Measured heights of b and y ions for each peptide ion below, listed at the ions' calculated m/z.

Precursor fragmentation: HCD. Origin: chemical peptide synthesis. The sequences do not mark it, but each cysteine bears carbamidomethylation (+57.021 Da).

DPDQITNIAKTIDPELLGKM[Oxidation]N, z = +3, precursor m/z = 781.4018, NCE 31
[133.061, 9] y1
[213.087, 43] b2
[280.096, 39] y2
[289.652, 1] y5^2+
[328.114, 50] b3
[346.194, 1] y6^2+
[408.191, 17] y3
[456.173, 100] b4
[459.242, 63] y8^2+
[465.213, 84] y4
[516.755, 7] y9^2+
[548.785, 3] b10^2+
[569.257, 50] b5
[573.297, 2] y10^2+
[578.297, 44] y5
[599.309, 23] b11^2+
[655.851, 9] b12^2+
[670.304, 10] b6
[687.869, 8] y12^2+
[691.381, 29] y6
[713.365, 14] b13^2+
[723.387, 12] y13^2+
[761.891, 1] b14^2+
[779.929, 4] y14^2+
[784.347, 8] b7
[820.423, 7] y7
[826.412, 5] b15^2+
[836.951, 6] y15^2+
[882.954, 3] b16^2+
[887.474, 31] y16^2+
[897.431, 15] b8
[917.476, 79] y8
[939.496, 1] b17^2+
[944.016, 16] y17^2+
[968.468, 18] b9
[1008.046, 4] y18^2+
[1032.503, 23] y9
[1065.559, 7] y19^2+
[1145.587, 5] y10
[1197.611, 10] b11
[1246.635, 7] y11
[1310.695, 8] b12
[1374.730, 2] y12
[1425.722, 9] b13
[1445.767, 1] y13

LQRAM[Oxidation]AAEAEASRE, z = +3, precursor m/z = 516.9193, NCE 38
[148.060, 5] y1
[199.629, 1] b3^2+
[231.619, 1] y4^2+
[235.148, 4] b4^2+
[242.150, 5] b2
[304.162, 7] y2
[308.665, 40] b5^2+
[331.659, 1] y6^2+
[344.184, 30] b6^2+
[379.703, 8] b7^2+
[391.194, 29] y3
[398.251, 8] b3
[444.224, 12] b8^2+
[462.231, 100] y4
[469.288, 10] b4
[479.742, 1] b9^2+
[591.273, 65] y5
[616.324, 19] b5
[654.304, 7] y12^2+
[662.310, 95] y6
[687.361, 29] b6
[718.333, 8] y13^2+
[758.398, 18] b7
[791.353, 53] y7
[862.390, 9] y8
[887.440, 13] b8
[933.427, 4] y9
[958.477, 3] b9
[1087.520, 1] b10

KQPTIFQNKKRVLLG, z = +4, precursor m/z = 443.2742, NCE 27
[189.123, 3] y2
[228.134, 3] b4^2+
[257.161, 4] b2
[354.214, 2] b3
[358.211, 1] b6^2+
[401.584, 12] y10^3+
[407.287, 1] y7^2+
[439.278, 7] y11^3+
[455.261, 30] b4
[464.309, 6] y8^2+
[490.296, 1] b12^3+
[505.312, 9] y13^3+
[527.991, 2] b13^3+
[528.338, 17] y9^2+
[557.377, 2] y5
[565.686, 2] b14^3+
[568.345, 8] b5
[601.872, 100] y10^2+
[658.414, 22] y11^2+
[685.472, 3] y6
[708.938, 4] y12^2+
[813.567, 1] y7
[927.610, 3] y8

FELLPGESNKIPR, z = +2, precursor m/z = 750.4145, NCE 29
[175.119, 1] y1
[272.172, 7] y2
[277.118, 50] b2
[385.256, 2] y3
[390.202, 63] b3
[422.238, 1] y7^2+
[450.749, 1] y8^2+
[499.275, 51] y9^2+
[503.286, 6] b4
[513.351, 1] y4
[555.817, 13] y10^2+
[600.339, 1] b5
[612.359, 6] y11^2+
[627.394, 1] y5
[676.880, 1] y12^2+
[714.426, 4] y6
[786.403, 1] b7
[843.468, 1] y7
[900.490, 5] y8
[997.543, 100] y9
[1110.627, 5] y10
[1115.573, 1] b10
[1223.711, 3] y11
[1228.657, 1] b11
[1352.753, 1] y12

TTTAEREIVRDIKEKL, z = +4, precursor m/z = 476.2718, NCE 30
[132.102, 3] y1
[203.103, 10] b2
[260.197, 4] y2
[315.713, 5] y5^2+
[389.239, 1] y3
[466.952, 1] y11^3+
[500.811, 1] y8^2+
[509.967, 2] y12^3+
[517.334, 1] y4
[533.646, 13] y13^3+
[567.328, 100] y14^3+
[579.317, 1] b10^2+
[590.995, 1] b15^3+
[601.011, 39] y15^3+
[621.874, 1] y10^2+
[630.419, 1] y5
[636.831, 4] b11^2+
[757.420, 1] b13^2+

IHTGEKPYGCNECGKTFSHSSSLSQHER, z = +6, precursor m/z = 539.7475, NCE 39
[175.119, 52] y1
[221.114, 13] y3^2+
[251.150, 100] b2
[286.147, 6] y7^3+
[304.162, 38] y2
[328.659, 9] y5^2+
[352.198, 15] b3
[385.201, 6] y6^2+
[389.855, 6] y10^3+
[409.219, 4] b4
[428.717, 7] y7^2+
[441.220, 62] y3
[463.740, 6] b8^2+
[472.233, 12] y8^2+
[501.571, 5] y13^3+
[515.749, 13] y9^2+
[538.262, 10] b5
[569.279, 29] y4
[584.279, 15] y10^2+
[627.795, 9] y11^2+
[629.288, 8] b11^2+
[656.311, 65] y5
[701.329, 11] y12^2+
[751.853, 8] y13^2+
[769.395, 19] y6
[844.411, 10] y15^2+
[856.427, 25] y7
[943.459, 27] y8
[1030.491, 36] y9
[1167.550, 6] y10

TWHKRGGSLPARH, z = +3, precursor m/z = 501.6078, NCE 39
[156.077, 17] y1
[213.100, 1] b3^2+
[240.638, 7] y4^2+
[288.134, 6] b2
[312.178, 3] y2
[383.215, 4] y3
[412.220, 1] b7^2+
[425.193, 4] b3
[475.768, 5] y9^2+
[480.268, 27] y4
[512.278, 2] b9^2+
[539.815, 100] y10^2+
[608.344, 59] y11^2+
[680.384, 1] y6
[701.384, 6] y12^2+
[737.405, 2] y7
[794.427, 6] y8